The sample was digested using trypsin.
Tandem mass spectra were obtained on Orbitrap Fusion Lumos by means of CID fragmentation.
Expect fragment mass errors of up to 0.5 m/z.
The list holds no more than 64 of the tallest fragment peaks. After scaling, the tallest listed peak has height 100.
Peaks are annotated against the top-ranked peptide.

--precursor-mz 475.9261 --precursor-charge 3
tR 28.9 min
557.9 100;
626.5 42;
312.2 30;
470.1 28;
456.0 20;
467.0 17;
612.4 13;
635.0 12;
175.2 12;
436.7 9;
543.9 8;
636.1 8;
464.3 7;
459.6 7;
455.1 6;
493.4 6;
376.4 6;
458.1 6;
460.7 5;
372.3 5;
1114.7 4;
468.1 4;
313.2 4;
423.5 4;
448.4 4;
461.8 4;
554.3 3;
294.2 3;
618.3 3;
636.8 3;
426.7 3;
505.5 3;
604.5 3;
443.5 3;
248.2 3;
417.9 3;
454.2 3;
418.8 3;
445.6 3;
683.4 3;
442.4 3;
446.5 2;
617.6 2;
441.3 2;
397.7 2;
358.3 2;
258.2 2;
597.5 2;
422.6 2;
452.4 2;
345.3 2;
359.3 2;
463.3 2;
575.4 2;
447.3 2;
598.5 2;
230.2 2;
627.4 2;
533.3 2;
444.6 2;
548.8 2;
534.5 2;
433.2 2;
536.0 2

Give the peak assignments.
[(175.2, "y_1 +R"), (312.2, "y_2 +H"), (441.3, "y_3 +E"), (554.3, "y_4 +L"), (683.4, "y_5 +E"), (456.0, "y_7^2 +VE"), (258.2, "b_2^2 +(tmt)-ER"), (372.3, "b_4^2 +VE"), (436.7, "b_5^2 +E"), (493.4, "b_6^2 +L"), (1114.7, "b_7 +E"), (557.9, "b_7^2"), (626.5, "b_8^2 +H"), (294.2, "y_2-H2O"), (470.1, "prec-H2O^3")]

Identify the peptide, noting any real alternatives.
(tmt)-ERVEELEHR (very strong, 99%)

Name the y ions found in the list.
y1, y2, y3, y4, y5 and y7.

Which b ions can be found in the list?
b2, b4, b5, b6, b7 and b8.

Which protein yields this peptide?
Golgin subfamily A member 2 (GOLGA2, Q08379), residues 824 to 832.

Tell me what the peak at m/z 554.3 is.
The peak at m/z 554.3 belongs to y_4, i.e. the last 4 residues (LEHR), charge 1+.